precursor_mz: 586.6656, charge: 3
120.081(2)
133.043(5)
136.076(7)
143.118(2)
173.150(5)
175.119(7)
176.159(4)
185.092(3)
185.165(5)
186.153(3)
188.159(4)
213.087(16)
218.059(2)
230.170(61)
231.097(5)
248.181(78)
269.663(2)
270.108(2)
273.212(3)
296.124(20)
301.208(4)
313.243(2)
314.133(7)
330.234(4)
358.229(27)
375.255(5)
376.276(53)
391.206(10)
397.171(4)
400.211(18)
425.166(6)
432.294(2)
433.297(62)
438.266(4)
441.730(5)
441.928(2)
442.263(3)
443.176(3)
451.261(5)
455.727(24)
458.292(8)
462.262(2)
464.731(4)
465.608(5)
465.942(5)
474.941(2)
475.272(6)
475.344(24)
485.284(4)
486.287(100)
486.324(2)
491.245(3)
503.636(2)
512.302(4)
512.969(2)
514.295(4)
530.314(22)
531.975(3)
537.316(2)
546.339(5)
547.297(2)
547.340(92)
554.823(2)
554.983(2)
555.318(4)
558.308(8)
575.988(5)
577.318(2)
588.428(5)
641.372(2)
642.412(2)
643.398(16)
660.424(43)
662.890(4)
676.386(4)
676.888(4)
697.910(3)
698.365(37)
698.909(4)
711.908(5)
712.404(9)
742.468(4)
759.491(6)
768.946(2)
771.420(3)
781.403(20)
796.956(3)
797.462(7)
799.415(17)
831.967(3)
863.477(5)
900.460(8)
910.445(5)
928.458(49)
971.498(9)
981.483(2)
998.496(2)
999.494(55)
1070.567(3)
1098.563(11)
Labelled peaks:
376.276	y1 +K[+229.1629]
433.297	y2 +G
547.340	y3 +N
660.424	y4 +L
759.491	y5 +V
358.229	b1 +[+229.1629]-Q
486.287	b2 +Q
698.365	b4 +PD
799.415	b5 +T
928.458	b6 +E
999.494	b7 +A
1098.563	b8 +V
530.314	y3-NH3
642.412	y4-H2O
643.398	y4-NH3
742.468	y5-NH3
781.403	b5-H2O
910.445	b6-H2O
981.483	b7-H2O
330.234	a1
458.292	a2
771.420	a5
900.460	a6
971.498	a7
1070.567	a8
185.092	internal-PD-CO
213.087	internal-PD
231.097	internal-TE
296.124	internal-PDT-H2O
314.133	internal-PDT
443.176	internal-PDTE
230.170	intact tag
Sequence: [+229.1629]-QQPDTEAVLNGK[+229.1629] 0.99
Formula: C70[13C]8H130N18[15N]2O25
Calculated mass: 1756.9725 Da
Share of listed intensity explained: 67%
Bond coverage: 10 of 11
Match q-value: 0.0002
Taxon: Homo sapiens
Precursor neutral mass: 1756.975 Da
Residues whose order the peaks leave open: P3-D4

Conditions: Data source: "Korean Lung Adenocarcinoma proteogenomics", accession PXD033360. organism=Homo sapiens. Recorded for this sample: material: lung tissue; clinical group: never-smoker lung adenocarcinoma without EGFR or ALK alteration; extract: tryptic peptides, high-pH reversed-phase fraction, global proteome; fraction: 4. The protein sample was treated with trypsin for digestion. The instrument in this experiment was Q Exactive; ions were fragmented by HCD.